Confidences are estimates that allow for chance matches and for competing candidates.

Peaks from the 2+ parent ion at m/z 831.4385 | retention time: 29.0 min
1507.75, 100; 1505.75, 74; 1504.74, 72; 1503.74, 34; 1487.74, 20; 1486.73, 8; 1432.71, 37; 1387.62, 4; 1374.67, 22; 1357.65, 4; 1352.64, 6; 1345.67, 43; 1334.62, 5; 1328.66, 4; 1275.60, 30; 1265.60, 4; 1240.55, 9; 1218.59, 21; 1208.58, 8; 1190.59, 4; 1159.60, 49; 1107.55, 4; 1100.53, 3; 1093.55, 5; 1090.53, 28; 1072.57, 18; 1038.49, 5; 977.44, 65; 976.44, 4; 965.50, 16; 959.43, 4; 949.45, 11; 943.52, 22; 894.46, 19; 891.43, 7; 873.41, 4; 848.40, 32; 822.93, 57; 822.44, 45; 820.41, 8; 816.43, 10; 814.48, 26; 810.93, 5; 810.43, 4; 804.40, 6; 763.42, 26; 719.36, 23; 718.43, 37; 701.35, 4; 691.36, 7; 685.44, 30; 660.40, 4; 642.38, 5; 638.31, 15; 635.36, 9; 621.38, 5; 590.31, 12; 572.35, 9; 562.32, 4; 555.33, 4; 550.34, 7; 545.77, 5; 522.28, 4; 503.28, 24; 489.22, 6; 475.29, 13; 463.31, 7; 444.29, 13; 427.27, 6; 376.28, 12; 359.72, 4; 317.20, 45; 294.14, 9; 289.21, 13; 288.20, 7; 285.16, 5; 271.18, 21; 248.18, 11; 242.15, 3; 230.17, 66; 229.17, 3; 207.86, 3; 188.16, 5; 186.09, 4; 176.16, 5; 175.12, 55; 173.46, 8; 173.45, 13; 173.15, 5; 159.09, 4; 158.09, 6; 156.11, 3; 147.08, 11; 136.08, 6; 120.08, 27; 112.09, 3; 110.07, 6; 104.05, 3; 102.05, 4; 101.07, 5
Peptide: (+229.16)-SWSEEELQGVLR
Match probability: 99%
Other possibilities: none found
Mods: a TMT 6/10/11-plex tag on the N-terminus
Formula: C70[13C]4H117N18[15N]O24
Precursor error: +0.1 ppm
Bond coverage: 11 of 11
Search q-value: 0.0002
Protein's organism: Homo sapiens
Observed mass: 1660.862 Da
Order taken from the database: none
Peaks accounted for: 101.07: Q immonium | 102.05: E immonium | 112.09: R-NH3 immonium | 158.09: y1-NH3 | 159.09: W immonium | 175.12: y1 | 186.09: internal QG | 230.17: tag ion | 242.15: internal LQ | 271.18: y2-NH3 | 285.16: internal QGV | 288.20: y2 | 289.21: a1 | 317.20: b1 | 427.27: y4-NH3 | 444.29: y4 | 475.29: a2 | 503.28: b2 | 555.33: y5-NH3 | 562.32: a3 | 572.35: y5 | 590.31: b3 | 685.44: y6 | 691.36: a4 | 701.35: b4-H2O | 719.36: b4 | 814.48: y7 | 820.41: a5 | 822.44: p-H2O++ | 822.93: p-H2O++ isotope | 848.40: b5 | 943.52: y8 | 949.45: a6 | 959.43: b6-H2O | 977.44: b6 | 1072.57: y9 | 1090.53: b7 | 1159.60: y10 | 1190.59: a8 | 1218.59: b8 | 1275.60: b9 | 1328.66: y11-NH3 | 1345.67: y11 | 1357.65: b10-NH3 | 1374.67: b10

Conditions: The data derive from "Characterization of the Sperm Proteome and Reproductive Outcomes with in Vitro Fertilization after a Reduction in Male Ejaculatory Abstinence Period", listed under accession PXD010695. Species sampled: Homo sapiens. Experimental condition: material: sperm from semen; clinical group: normal. For digestion, trypsin was used. Note that the data were acquired on Orbitrap Fusion with HCD fragmentation.